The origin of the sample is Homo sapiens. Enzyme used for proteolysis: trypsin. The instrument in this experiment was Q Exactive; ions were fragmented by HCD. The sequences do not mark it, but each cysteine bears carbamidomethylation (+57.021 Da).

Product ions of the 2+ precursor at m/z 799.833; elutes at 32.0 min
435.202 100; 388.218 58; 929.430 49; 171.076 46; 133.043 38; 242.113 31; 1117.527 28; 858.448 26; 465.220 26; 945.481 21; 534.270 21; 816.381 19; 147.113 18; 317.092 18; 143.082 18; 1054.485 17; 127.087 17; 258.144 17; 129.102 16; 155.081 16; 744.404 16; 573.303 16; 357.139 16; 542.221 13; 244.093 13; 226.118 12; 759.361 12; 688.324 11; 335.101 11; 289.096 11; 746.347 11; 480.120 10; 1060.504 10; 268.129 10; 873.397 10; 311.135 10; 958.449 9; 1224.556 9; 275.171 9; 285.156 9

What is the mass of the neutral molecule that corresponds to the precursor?
Taking the proton mass 1.00728 off the m/z and then multiplying by 2 gives 1597.651 Da.

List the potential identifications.
SSCM(ox)GDSGGPLVCQK (99%)

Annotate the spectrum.
129.10 -> y1-H2O | 133.04 -> immonium C(cam) | 147.11 -> y1 | 258.14 -> y2-NH3 | 275.17 -> y2 | 317.09 -> b3-H2O | 335.10 -> b3 | 435.20 -> y3 | 480.12 -> int(CM(ox)GD) | 534.27 -> y4 | 744.40 -> y6 | 858.45 -> y8 | 945.48 -> y9 | 1060.50 -> y10 | 1117.53 -> y11

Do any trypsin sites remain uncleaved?
None were missed.

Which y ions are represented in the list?
y1, y2, y3, y4, y6, y8, y9, y10 and y11.

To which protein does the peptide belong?
Chymotrypsinogen B2 (CTRB2, Q6GPI1), residues 207 to 221 (not unique: other genes encoding it, 2).

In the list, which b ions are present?
b3.